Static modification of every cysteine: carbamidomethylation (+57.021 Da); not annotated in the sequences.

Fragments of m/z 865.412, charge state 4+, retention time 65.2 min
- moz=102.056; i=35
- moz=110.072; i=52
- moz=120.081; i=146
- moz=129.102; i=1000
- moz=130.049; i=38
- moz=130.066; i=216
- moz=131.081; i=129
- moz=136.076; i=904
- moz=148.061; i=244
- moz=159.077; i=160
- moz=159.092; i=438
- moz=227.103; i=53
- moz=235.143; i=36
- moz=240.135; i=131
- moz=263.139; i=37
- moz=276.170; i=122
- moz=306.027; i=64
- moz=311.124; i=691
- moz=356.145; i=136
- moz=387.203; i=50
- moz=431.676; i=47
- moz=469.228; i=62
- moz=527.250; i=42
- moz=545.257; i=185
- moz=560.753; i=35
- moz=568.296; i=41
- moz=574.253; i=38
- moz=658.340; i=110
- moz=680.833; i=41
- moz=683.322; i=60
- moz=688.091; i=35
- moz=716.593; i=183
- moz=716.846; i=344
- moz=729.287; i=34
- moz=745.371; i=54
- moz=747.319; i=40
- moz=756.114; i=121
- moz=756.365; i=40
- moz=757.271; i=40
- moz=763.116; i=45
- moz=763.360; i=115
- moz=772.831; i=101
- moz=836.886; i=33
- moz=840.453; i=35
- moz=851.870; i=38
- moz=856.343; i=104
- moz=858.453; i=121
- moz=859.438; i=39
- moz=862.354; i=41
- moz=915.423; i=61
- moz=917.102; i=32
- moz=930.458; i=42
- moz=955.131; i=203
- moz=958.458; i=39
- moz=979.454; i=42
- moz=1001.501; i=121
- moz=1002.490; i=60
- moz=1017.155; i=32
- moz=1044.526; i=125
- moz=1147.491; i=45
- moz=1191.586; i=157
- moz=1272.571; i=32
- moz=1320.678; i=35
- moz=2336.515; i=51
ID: SAEKEISLWFKPEELVDYKSCAHDWVYE (prob. 0.90)
Modifications: only the fixed ones
Calculated monoisotopic mass: 3457.6177 Da
Explained intensity: 58%
Backbone bonds with an ion: 12 of 27
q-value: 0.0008
Organism: Homo sapiens
Precursor neutral mass: 3457.619 Da
Assignments:
immonium E	102.056
immonium H	110.072
immonium F	120.081
y1-H2O	130.049
a2	131.081
immonium Y	136.076
y1	148.061
b2	159.077
immonium W	159.092
internal-PE	227.103
internal-VY-CO	235.143
internal-VY	263.139
internal-FK	276.170
y2	311.124
internal-PEE	356.145
internal-SLW	387.203
internal-PEEL	469.228
b5-H2O	527.250
b5	545.257
internal-PEELV	568.296
b6	658.340
internal-PEELVD	683.322
b7	745.371
b8-H2O	840.453
b8	858.453
b24+++	955.131
b17++	1001.501
b25+++	1017.155
b9	1044.526
b10	1191.586

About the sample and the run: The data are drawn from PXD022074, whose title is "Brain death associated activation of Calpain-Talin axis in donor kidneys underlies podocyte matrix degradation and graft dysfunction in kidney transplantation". In terms of species, the sample is from Homo sapiens. Proteins were subjected to digestion with trypsin. Mass spectrometer used: Q Exactive HF.